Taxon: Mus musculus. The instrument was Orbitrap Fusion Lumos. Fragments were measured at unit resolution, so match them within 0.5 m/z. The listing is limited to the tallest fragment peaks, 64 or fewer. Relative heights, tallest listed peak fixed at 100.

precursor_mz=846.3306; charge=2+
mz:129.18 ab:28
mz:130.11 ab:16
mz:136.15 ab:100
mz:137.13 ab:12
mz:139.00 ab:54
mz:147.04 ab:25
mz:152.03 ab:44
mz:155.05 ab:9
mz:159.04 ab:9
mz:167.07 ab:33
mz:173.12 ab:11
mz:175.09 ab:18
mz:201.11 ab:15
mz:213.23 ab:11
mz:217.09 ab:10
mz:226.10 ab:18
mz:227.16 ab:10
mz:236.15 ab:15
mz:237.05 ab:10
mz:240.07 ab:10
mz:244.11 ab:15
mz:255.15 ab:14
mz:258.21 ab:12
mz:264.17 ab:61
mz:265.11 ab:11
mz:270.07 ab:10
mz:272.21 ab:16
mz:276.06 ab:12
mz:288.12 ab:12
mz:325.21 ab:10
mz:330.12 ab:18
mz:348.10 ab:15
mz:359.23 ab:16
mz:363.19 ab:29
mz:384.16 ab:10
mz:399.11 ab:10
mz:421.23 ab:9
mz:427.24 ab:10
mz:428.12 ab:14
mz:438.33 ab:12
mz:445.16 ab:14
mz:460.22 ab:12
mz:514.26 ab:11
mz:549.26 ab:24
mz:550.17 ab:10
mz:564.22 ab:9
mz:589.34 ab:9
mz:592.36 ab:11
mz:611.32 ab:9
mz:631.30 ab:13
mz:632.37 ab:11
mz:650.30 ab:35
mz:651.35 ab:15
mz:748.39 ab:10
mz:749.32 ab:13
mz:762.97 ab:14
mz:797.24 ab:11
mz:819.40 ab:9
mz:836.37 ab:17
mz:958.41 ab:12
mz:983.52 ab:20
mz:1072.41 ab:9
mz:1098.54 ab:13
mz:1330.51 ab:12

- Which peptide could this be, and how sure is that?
  - S(+79.97)PPCEDFSVTGESEK [0.99]

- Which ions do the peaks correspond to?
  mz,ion
129.18,y1-18
147.04,y1
167.07,b2-98
264.17,b3-98
265.11,b2
276.06,y2
363.19,y3
549.26,y5
550.17,y5 iso1
611.32,b6-98
650.30,y6
651.35,y6 iso1
749.32,y7
762.97,y14^2+
819.40,y8-17
836.37,y8
983.52,y9
1098.54,y10
1330.51,y12

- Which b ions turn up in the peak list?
  b2.

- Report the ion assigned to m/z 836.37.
  The peak at m/z 836.37 belongs to y8, i.e. the last 8 residues (SVTGESEK), charge 1+.

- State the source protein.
  Microtubule-associated protein 1A (Map1a, Q9QYR6), residues 908 to 922.